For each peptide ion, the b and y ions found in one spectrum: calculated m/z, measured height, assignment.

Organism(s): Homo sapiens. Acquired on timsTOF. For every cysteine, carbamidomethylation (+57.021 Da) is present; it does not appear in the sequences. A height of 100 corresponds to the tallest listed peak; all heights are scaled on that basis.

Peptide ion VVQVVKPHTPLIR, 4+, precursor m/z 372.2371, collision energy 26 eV
249.674	69	y4²⁺
288.203	91	y2
401.287	99	y3
417.253	99	y7²⁺
481.301	100	y8²⁺
498.340	50	y4
530.835	66	y9²⁺
580.369	66	y10²⁺
599.388	61	y5
644.398	85	y11²⁺
736.446	46	y6
833.499	42	y7

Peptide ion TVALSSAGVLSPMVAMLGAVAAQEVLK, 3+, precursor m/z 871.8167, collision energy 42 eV
272.160	47	b3
385.245	24	b4
472.277	25	b5
559.309	20	b6
615.350	20	y12²⁺
616.366	46	y5
687.367	34	b8
687.404	68	y6
700.403	23	y14²⁺
758.441	100	y7
786.436	86	b9
857.509	36	y8
899.520	34	b10
928.546	33	y9
985.568	53	y10
986.552	18	b11
1071.587	17	y22²⁺
1083.604	12	b12
1098.652	15	y11
1171.645	17	y24²⁺
1214.645	54	b13
1229.692	33	y12
1300.729	22	y13
1313.713	27	b14
1399.798	18	y14
1515.791	23	b16

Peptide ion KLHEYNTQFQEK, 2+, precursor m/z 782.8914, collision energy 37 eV
379.245	73	b3
404.214	74	y3
508.288	100	b4
551.282	96	y4
671.351	51	b5
679.341	48	y5
780.389	67	y6
785.394	28	b6
886.442	17	b7
1014.500	39	b8
1057.495	22	y8
1186.537	55	y9

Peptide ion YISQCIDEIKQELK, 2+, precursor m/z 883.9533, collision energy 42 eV
260.197	42	y2
277.155	38	b2
389.239	85	y3
492.245	41	b4
517.298	62	y4
645.393	100	y5
652.276	25	b5
880.387	27	b7
887.520	52	y7
1002.547	26	y8
1115.631	33	y9
1275.661	26	y10
1490.752	20	y12
1507.710	17	b12

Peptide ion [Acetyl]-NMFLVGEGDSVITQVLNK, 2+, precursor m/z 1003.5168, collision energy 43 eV
288.101	39	b2
374.240	43	y3
435.170	47	b3
548.254	67	b4
647.322	74	b5
702.414	89	y6
704.344	34	b6
815.499	44	y7
833.386	31	b7
890.408	40	b8
914.567	48	y8
1001.599	42	y9
1005.435	28	b9
1173.647	87	y11
1359.711	59	y13
1458.780	100	y14
1571.864	76	y15

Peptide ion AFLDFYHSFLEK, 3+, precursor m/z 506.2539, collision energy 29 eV
276.155	38	y2
332.197	9	b3
380.703	35	y6²⁺
389.239	18	y3
462.235	32	y7²⁺
535.769	60	y8²⁺
536.308	44	y4
593.282	100	y9²⁺
594.292	23	b5
623.340	45	y5
649.824	24	y10²⁺
723.359	44	y11²⁺
760.399	57	y6
894.414	14	b7
923.462	22	y7
1070.531	17	y8
1185.557	35	y9

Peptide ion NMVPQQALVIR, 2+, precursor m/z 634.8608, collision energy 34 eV
246.091	21	b2
288.203	4	y2
345.159	28	b3
387.271	4	y3
442.212	2	b4
500.355	3	y4
570.270	2	b5
571.393	13	y5
698.329	3	b6
699.451	18	y6
827.510	3	y7
924.562	100	y8
1023.631	7	y9
1154.671	1	y10

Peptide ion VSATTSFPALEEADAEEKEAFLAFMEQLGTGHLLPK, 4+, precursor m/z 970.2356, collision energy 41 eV
244.166	100	y2
359.193	58	b4
383.235	77	y7²⁺
765.462	69	y7
935.567	42	y9
1278.113	18	b24²⁺
1287.649	42	y23²⁺
1472.184	34	b27²⁺

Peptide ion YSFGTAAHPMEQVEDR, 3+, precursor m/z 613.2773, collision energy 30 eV
251.103	60	b2
419.188	37	y3
502.229	100	y8²⁺
518.257	60	y4
570.759	47	y9²⁺
606.277	47	y10²⁺
646.315	27	y5
692.320	44	y12²⁺
710.322	24	b13²⁺
720.830	44	y13²⁺
775.358	34	y6
794.365	71	y14²⁺
832.357	29	b15²⁺
837.881	87	y15²⁺
906.399	29	y7
1003.451	34	y8
1140.510	20	y9

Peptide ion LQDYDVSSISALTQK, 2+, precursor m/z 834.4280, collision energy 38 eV
357.177	65	b3
520.240	43	b4
635.267	25	b5
647.372	26	y6
847.488	83	y8
908.400	47	b8
934.520	100	y9
1021.484	38	b9
1033.589	42	y10
1148.616	34	y11
1311.679	34	y12

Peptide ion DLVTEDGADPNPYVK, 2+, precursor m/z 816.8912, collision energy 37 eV
229.118	49	b2
328.187	83	b3
409.245	64	y3
429.234	45	b4
506.297	100	y4
558.277	24	b5
673.304	60	b6
717.393	42	y6
730.325	29	b7
801.362	35	b8
832.420	35	y7
903.457	38	y8
916.389	29	b9
960.479	24	y9
1075.505	49	y10
1204.548	20	y11
1305.596	26	y12

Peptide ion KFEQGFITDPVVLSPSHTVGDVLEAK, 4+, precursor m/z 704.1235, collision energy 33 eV
276.171	16	b2
369.184	20	b6²⁺
405.213	13	b3
425.727	21	b7²⁺
460.277	14	y4
476.250	32	b8²⁺
533.272	16	b4
533.764	29	b9²⁺
534.788	20	y10²⁺
559.345	15	y5
578.304	29	y11²⁺
582.290	88	b10²⁺
590.293	30	b5
626.830	57	y12²⁺
670.346	100	y13²⁺
674.372	18	y6
681.359	26	b12²⁺
726.888	47	y14²⁺
731.393	27	y7
737.362	72	b6
737.901	27	b13²⁺
776.422	51	y15²⁺
781.417	20	b14²⁺
825.957	27	y16²⁺
830.462	10	y8
850.446	41	b7
874.483	47	y17²⁺
931.509	9	y9
931.997	20	y18²⁺
951.493	11	b8
982.520	17	y19²⁺
992.512	6	b18²⁺
1066.520	43	b9
1070.557	16	b20²⁺
1155.600	20	y11
1163.573	6	b10
1252.653	7	y12
1262.642	8	b11
1361.710	10	b12
1452.769	13	y14